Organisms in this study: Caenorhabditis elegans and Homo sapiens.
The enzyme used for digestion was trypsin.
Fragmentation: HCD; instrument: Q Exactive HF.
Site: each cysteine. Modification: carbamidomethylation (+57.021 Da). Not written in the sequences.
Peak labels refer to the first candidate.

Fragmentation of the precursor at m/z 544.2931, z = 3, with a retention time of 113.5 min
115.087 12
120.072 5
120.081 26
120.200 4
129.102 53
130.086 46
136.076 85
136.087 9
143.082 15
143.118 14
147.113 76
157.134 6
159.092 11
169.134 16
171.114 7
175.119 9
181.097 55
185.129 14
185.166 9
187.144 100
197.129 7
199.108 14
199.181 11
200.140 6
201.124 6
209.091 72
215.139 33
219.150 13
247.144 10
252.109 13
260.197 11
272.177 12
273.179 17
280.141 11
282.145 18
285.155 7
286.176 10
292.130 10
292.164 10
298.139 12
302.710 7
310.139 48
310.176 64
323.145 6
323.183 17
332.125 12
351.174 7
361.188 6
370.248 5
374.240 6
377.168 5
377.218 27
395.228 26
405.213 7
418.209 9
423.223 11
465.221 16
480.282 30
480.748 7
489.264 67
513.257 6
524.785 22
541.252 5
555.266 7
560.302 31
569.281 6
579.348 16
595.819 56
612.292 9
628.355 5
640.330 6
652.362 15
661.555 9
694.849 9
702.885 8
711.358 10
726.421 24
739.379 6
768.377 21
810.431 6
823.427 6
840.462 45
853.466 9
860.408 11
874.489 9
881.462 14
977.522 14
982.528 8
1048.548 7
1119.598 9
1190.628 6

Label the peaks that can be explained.
147.11: y(1), 310.18: y(2), 480.28: y(4), 579.35: y(5), 726.42: y(6), 840.46: y(7), 977.52: y(8), 489.26: y(8) 2+, 524.79: y(9) 2+, 1119.60: y(10), 560.30: y(10) 2+, 1190.63: y(11), 595.82: y(11) 2+, 652.36: y(12) 2+, 702.89: y(13) 2+, 129.10: y(1)-H2O, 130.09: y(1)-NH3, 292.16: y(2)-H2O, 480.75: y(8)-NH3 2+, 209.09: b(2)-H2O, 310.14: b(3)-H2O, 423.22: b(4)-H2O, 199.11: a(2), 115.09: AA-CO internal, 143.08: AA internal, 143.12: GL-CO internal, 157.13: LA-CO internal, 171.11: GL internal, 185.13: LA internal, 187.14: TL-CO internal, 197.13: TL-H2O internal, 215.14: TL internal, 219.15: FV-CO internal, 247.14: FV internal, 252.11: HN internal, 280.14: AAH internal, 286.18: TLA internal, 323.15: AHN internal, 361.19: NFV internal, 418.21: NFVG internal, 120.08: F immonium, 136.08: Y immonium

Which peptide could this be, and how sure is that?
  EPTLAAAHNFVGLYK	near certain

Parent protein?
glutamate--tRNA ligase (ears-1, Q23315, Caenorhabditis elegans), residues 147 to 161.

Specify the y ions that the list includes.
y1, y2, y4, y5, y6, y7, y8, y9, y10, y11, y12 and y13.

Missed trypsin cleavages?
None present.